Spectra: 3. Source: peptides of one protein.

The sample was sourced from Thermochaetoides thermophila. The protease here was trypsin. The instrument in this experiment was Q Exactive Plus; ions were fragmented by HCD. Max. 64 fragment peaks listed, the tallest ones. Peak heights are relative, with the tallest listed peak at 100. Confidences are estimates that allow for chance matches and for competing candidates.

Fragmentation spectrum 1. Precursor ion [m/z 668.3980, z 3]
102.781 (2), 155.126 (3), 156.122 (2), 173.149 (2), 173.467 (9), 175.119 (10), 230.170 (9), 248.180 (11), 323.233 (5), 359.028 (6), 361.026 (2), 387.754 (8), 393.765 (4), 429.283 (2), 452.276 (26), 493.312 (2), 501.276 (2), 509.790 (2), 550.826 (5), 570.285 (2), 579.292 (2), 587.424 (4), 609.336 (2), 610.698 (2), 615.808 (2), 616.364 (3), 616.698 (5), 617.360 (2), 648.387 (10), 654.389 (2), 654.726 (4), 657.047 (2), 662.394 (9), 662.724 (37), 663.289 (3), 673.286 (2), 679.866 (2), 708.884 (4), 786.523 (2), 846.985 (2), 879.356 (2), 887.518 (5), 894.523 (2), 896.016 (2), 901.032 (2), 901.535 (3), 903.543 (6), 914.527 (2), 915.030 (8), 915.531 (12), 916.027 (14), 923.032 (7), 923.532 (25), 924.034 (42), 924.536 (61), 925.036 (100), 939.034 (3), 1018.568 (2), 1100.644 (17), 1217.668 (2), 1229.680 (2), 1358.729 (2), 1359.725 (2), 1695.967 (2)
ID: [TMT6plex]-K[TMT6plex]AQAQDEELK[TMT6plex]R (very high)
Peak assignments:
175.119  y1
323.233  y3 2+
387.754  y4 2+
903.543  y5
452.276  y5 2+
1018.568  y6
509.790  y6 2+
1217.668  y8
609.336  y8 2+
708.884  y10 2+
587.424  b1
786.523  b3
393.765  b3 2+
429.283  b4 2+
493.312  b5 2+
1100.644  b6
550.826  b6 2+
1229.680  b7
1358.729  b8
679.866  b8 2+
915.030  b10 2+
501.276  y6-NH3 2+
662.394  p-H2O 3+
662.724  p-NH3 3+
230.170  whole tag
915.531  b10 2+ isotope
916.027  b10 2+ 2nd isotope
1359.725  b8 isotope

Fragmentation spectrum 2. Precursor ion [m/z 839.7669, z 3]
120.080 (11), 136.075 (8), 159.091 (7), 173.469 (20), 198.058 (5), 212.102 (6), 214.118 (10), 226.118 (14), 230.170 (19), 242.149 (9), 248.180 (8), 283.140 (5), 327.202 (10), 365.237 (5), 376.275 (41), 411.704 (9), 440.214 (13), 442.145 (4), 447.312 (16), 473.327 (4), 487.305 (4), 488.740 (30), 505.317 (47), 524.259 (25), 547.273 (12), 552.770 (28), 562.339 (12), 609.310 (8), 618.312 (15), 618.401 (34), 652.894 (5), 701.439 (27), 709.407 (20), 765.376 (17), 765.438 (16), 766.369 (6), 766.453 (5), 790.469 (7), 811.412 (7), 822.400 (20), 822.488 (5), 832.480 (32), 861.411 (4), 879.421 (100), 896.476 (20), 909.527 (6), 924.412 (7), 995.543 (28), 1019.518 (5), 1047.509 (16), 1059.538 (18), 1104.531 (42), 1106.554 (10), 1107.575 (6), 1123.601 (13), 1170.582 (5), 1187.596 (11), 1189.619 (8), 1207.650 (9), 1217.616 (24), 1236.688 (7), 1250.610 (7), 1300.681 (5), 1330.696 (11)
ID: [TMT6plex]-MADAFGGPAGLLQYMM[Oxidation]IEK[TMT6plex] (high)
Peak assignments:
376.275  y1
505.317  y2
618.401  y3
765.438  y4
896.476  y5
1059.538  y6
1187.596  y7
1300.681  y8
547.273  b3
618.312  b4
765.376  b5
822.400  b6
879.421  b7
1047.509  b9
1104.531  b10
1217.616  b11
1330.696  b12
487.305  y2-H2O
701.439  y4-CH4SO
832.480  y5-CH4SO
995.543  y6-CH4SO
1123.601  y7-CH4SO
1236.688  y8-CH4SO
861.411  b7-H2O
1019.518  a9
1189.619  a11
212.102  internal GGP
226.118  internal GPA
242.149  internal LQ
283.140  internal GGPA
442.145  internal YMM[Oxidation]
120.080  immonium F
136.075  immonium Y
230.170  whole tag

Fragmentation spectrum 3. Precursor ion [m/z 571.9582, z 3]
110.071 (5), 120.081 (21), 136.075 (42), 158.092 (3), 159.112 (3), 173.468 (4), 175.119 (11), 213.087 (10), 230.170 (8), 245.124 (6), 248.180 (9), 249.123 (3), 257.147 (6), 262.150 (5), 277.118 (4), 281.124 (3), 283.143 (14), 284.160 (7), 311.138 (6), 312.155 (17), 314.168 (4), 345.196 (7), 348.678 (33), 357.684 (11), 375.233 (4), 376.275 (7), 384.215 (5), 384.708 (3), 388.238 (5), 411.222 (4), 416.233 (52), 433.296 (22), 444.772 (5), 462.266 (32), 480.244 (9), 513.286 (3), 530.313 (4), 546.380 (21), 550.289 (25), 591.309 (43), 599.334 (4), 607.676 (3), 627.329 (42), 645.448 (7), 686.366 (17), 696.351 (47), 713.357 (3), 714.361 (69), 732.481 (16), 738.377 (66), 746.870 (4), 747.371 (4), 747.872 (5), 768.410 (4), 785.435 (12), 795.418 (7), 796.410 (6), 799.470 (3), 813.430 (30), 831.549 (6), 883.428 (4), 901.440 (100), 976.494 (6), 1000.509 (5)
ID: [TMT6plex]-DAPNSVYFESLSR (very high)
Peak assignments:
175.119  y1
262.150  y2
375.233  y3
462.266  y4
591.309  y5
738.377  y6
901.440  y7
1000.509  y8
345.196  b1
416.233  b2
513.286  b3
627.329  b4
714.361  b5
813.430  b6
976.494  b7
158.092  y1-NH3
245.124  y2-NH3
883.428  y7-H2O
696.351  b5-H2O
795.418  b6-H2O
796.410  b6-NH3
388.238  a2
599.334  a4
686.366  a5
785.435  a6
249.123  internal FE-CO
277.118  internal FE
283.143  internal YF-CO
311.138  internal YF
120.081  immonium F
136.075  immonium Y
230.170  whole tag

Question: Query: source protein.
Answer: Band 7 domain-containing protein (CTHT_0019930, G0S372, Chaetomium thermophilum).

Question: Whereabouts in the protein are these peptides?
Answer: DAPNSVYFESLSR (197-209), KAQAQDEELKR (302-312), MADAFGGPAGLLQYMMIEK (468-486).

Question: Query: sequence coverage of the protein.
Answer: 7% of the protein: 43 of 582 residues.